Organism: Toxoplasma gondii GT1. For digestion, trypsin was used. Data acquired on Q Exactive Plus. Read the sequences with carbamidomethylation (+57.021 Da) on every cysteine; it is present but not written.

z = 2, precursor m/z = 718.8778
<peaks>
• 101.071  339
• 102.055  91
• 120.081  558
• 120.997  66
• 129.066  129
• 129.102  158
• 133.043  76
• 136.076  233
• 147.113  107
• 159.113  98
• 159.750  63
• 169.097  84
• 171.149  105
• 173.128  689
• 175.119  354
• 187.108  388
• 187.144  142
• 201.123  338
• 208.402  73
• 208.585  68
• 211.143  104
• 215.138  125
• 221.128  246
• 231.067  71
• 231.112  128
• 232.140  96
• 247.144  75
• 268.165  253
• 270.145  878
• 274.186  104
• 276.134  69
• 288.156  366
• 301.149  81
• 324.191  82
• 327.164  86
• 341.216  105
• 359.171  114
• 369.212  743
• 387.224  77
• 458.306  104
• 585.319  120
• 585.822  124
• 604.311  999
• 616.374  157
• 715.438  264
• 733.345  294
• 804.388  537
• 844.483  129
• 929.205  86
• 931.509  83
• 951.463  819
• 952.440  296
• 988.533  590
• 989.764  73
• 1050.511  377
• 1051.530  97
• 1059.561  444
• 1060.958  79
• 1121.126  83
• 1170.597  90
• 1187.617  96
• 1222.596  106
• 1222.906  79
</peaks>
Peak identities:
y1: 147.113
y6: 604.311
y7: 733.345
y8: 804.388
y9: 951.463
b2: 201.123
b3: 288.156
b4: 387.224
y1-18: 129.102
b3-18: 270.145
b4-18: 369.212
a2: 173.128
internal SV-28: 159.113
internal SV-18: 169.097
internal SV: 187.108
internal VF: 247.144
internal PSAA: 327.164
Imm-E: 102.055
Imm-F: 120.081
First choice: SLSVVFAEPSAAMK [secure]
Modified residues: none
Theoretical neutral mass: 1435.7381 Da
Precursor mass error: +2.0 ppm
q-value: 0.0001
Protein's organism: Toxoplasma gondii
Residues the ladder does not order: S1-L2, P9-M13